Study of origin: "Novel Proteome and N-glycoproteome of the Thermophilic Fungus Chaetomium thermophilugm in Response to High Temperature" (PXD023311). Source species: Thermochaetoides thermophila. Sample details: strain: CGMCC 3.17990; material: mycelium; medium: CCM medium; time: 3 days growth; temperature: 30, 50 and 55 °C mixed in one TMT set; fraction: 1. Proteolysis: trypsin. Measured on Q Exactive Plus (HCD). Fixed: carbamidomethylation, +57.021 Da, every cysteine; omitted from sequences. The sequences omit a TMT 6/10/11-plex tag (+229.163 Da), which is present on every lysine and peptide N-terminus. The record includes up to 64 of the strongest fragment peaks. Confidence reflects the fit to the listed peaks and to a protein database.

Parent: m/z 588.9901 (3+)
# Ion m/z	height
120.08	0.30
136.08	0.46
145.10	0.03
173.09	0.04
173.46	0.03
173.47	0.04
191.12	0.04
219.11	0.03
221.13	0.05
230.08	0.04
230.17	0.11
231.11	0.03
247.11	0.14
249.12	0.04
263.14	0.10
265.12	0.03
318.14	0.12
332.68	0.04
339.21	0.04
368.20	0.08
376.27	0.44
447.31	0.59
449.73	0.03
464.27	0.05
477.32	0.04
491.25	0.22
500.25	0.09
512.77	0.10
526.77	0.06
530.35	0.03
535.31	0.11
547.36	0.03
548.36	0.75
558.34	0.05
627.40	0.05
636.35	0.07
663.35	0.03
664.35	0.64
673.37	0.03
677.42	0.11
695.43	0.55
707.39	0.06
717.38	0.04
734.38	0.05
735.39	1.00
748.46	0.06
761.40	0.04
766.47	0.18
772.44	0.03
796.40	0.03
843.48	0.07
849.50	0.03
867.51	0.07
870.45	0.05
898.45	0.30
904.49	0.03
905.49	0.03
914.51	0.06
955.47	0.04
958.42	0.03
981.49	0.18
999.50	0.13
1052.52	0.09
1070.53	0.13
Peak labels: y1 (376.27), y2 (447.31), y3 (548.36), y4 (695.43), y5 (766.47), y6 (867.51), b2 (464.27), b3 (535.31), b4 (664.35), b5 (735.39), b6 (898.45), b7 (999.50), b8 (1070.53), y3-H2O (530.35), y4-H2O (677.42), y4-H2O++ (339.21), y5-H2O (748.46), y6-H2O (849.50), b5-H2O (717.38), b7-H2O (981.49), b8-H2O (1052.52), a4 (636.35), a5 (707.39), a6 (870.45), TA-CO internal (145.10), TA internal (173.09), FA-CO internal (191.12), FA internal (219.11), FT-CO internal (221.13), FT-H2O internal (231.11), YT-H2O internal (247.11), FT internal (249.12), YT internal (265.12), imm. F (120.08), imm. Y (136.08), intact tag (230.17)
Leading candidate: SFAEAYTAFTAK (confidence 99%)
Formula: C77[13C]8H127N15[15N]2O23 | Calculated monoisotopic mass: 1763.9500 Da | Precursor mass error: -0.9 ppm | Backbone bonds with an ion: 10 of 11 | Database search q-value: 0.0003